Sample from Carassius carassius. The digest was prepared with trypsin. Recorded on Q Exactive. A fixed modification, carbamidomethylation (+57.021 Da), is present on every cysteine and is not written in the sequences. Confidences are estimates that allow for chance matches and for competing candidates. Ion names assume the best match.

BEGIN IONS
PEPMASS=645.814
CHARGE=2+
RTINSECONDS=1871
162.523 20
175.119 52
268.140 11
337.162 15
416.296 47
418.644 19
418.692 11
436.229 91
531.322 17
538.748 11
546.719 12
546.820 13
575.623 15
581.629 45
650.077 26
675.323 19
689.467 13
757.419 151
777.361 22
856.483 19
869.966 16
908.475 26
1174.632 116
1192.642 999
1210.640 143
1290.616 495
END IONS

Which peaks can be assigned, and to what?
175.119 is y1, 416.296 is y3, 531.322 is y4, 757.419 is y6, 856.483 is y7, 268.140 is b2, 337.162 is b3-H3PO4, 436.229 is b4-H3PO4, 1290.616 is prec

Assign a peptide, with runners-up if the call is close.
{"[Gln->pyro-Glu]-QRS[Phospho]VPEDLKR": "99%"}

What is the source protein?
EH domain-binding protein 1-like isoform X1 (LOC113117478, A0A6P6R9X4, Carassius auratus), residues 193 to 202.

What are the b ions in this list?
b2.

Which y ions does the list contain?
y1, y3, y4, y6 and y7.

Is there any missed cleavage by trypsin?
Missed cleavages: 2; C-terminal to R2 and K9.